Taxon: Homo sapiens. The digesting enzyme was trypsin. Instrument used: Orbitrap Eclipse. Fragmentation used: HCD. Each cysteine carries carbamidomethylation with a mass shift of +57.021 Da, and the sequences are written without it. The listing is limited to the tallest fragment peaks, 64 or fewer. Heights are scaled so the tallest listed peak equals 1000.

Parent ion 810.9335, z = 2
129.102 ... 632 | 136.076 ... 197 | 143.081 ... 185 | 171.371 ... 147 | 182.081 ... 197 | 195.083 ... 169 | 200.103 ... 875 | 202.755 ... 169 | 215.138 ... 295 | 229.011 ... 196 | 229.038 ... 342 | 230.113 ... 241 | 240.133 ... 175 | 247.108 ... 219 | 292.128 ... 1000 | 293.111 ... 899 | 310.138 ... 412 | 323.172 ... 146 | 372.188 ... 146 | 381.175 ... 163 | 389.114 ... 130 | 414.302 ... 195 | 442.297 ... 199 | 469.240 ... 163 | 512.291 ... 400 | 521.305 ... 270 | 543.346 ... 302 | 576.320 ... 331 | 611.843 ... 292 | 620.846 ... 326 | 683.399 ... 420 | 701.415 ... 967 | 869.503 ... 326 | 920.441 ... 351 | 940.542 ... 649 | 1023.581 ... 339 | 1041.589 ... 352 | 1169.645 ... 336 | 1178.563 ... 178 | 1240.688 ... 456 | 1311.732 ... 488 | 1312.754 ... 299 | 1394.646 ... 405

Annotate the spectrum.
292.128  y2-H2O
701.415  b7
293.111  y2-NH3
200.103  internal QA
940.542  b10
1240.688  b13
683.399  b7-H2O
310.138  y2
512.291  b11-H2O^2
1041.589  b11
920.441  y9
1023.581  b11-H2O
1169.645  b12
576.320  b12-H2O^2
620.846  b13^2
869.503  b9
543.346  b5
215.138  internal TI
611.843  b13-H2O^2
230.113  internal TQ
442.297  b4
182.081  y1
136.076  Imm-Y
414.302  a4
143.081  internal AA
240.133  internal PAA
469.240  internal PAATQ
381.175  y3
372.188  internal AATQ

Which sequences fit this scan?
KVTITGTPAATQAAQY
Confidence: secure, 99%

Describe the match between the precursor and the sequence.
The calculated m/z is 810.9332, so the error is +0.3 ppm.

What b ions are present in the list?
b4, b5, b7, b9, b10, b11, b12 and b13.

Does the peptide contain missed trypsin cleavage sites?
Missed after K1; count 1.